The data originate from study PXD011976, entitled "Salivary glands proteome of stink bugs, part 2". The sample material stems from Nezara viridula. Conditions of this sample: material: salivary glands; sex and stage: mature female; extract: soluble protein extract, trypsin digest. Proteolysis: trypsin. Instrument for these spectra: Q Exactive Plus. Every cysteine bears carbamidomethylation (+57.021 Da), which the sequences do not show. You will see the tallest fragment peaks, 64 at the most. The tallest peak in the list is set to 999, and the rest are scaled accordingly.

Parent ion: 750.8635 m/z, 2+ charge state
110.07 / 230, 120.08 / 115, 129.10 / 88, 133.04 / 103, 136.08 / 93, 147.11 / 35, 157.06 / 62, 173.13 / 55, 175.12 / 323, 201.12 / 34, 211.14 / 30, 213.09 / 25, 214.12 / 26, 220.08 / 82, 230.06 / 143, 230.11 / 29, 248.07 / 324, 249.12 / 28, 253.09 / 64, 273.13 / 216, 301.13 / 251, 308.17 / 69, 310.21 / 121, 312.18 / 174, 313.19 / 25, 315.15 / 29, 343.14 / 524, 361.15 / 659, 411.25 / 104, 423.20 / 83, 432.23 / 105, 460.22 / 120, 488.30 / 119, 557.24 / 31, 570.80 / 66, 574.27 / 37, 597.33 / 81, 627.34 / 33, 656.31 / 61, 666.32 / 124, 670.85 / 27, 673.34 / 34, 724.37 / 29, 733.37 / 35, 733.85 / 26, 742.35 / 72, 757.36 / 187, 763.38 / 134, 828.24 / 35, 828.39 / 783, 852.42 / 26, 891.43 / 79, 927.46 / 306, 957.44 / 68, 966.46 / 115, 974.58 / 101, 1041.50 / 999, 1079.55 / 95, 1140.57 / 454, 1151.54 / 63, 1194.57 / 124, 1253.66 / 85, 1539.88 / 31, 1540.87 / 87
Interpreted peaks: y8 1041.50 | y6 828.39 | b3 361.15 | b3-H2O 343.14 | y9 1140.57 | b2 248.07 | y1 175.12 | y7 927.46 | imm H 110.07 | y5 757.36 | y2 312.18 | b2-H2O 230.06 | b4 460.22 | a4 432.23 | y3 411.25 | a1 133.04 | y10 1253.66 | a2 220.08 | y4 597.33 | prec-NH3 2+ 742.35 | y9 2+ 570.80 | b6-NH3 656.31 | int SL-CO 173.13 | b5 574.27 | int SL 201.12 | b6 673.34 | y10 2+ 627.34 | b5-NH3 557.24 | y11 2+ 670.85 | int VN 214.12 | int VNV 313.19
Best match: CSLVNVACWVHR
Probability correct: 0.99
Molecular formula: C64H101N21O17S2 | Theoretical neutral mass: 1499.7126 Da | Share of listed intensity explained: 71% | Cleavages seen: 11 of 11 | Source protein: Peptidase A1 domain-containing protein (NEZAVI_LOCUS11363, A0A9P0HI60) | Position in protein: 107-118 | Protein's organism: Nezara viridula | Measured neutral mass: 1499.712 Da